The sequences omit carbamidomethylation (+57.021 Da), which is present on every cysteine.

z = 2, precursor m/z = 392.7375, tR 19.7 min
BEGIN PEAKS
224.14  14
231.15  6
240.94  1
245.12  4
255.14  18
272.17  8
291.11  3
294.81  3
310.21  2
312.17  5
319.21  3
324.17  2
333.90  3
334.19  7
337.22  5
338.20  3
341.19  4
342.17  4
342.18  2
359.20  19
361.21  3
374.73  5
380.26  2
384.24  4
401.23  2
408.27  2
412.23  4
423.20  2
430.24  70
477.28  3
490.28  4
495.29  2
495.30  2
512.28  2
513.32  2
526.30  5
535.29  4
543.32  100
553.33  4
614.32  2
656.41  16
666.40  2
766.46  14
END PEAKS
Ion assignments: 272.17: y2 +PR, 359.20: y3 +S, 430.24: y4 +A, 543.32: y5 +L, 656.41: y6 +L, 255.14: y2-NH3, 341.19: y3-H2O, 342.18: y3-NH3, 412.23: y4-H2O, 526.30: y5-NH3, 224.14: b2-H2O, 337.22: b3-H2O, 338.20: b3-NH3, 408.27: b4-H2O, 495.29: b5-H2O
Top candidate: QLLASPR [99%]
Modifications: none
Elemental formula: C34H61N11O10
Calculated monoisotopic mass: 783.4603 Da
Mass error: +0.2 ppm
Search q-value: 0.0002
Species: Caulobacter vibrioides

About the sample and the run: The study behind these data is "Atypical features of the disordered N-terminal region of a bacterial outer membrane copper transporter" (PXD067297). Species: Caulobacter vibrioides NA1000. Recorded for this sample: strain: NA1000; medium: PYE. Digestion was done with trypsin. Data were collected on timsTOF Pro.